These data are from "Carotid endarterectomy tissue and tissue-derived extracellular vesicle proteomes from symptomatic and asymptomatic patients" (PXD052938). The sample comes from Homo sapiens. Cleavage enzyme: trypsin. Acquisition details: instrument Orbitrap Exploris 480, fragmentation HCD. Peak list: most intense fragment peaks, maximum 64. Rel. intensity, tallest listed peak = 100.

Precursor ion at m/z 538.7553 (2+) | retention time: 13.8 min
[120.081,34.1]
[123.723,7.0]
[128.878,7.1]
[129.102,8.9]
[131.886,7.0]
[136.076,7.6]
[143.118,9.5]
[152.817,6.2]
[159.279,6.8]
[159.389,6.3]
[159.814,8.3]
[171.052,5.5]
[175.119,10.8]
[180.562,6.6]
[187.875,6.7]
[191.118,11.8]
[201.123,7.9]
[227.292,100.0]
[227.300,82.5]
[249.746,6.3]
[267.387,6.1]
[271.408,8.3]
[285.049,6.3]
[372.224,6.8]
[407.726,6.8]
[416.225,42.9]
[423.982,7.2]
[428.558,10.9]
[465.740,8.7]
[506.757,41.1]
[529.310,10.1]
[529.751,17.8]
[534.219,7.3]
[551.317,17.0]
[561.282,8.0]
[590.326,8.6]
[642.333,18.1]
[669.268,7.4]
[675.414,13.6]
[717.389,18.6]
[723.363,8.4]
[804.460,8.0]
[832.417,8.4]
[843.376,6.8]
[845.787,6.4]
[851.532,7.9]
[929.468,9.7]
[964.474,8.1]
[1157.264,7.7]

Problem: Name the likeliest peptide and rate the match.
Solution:
- M[Oxidation]PDSTLPGSR (0.99)

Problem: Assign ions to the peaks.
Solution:
416.225  y4+
506.757  precursor-CH4SO++
717.389  y7+
529.751  precursor-H2O++
175.119  y1+
529.310  y5+
929.468  y9+
832.417  y8+

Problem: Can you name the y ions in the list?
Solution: y1, y4, y5, y7, y8 and y9.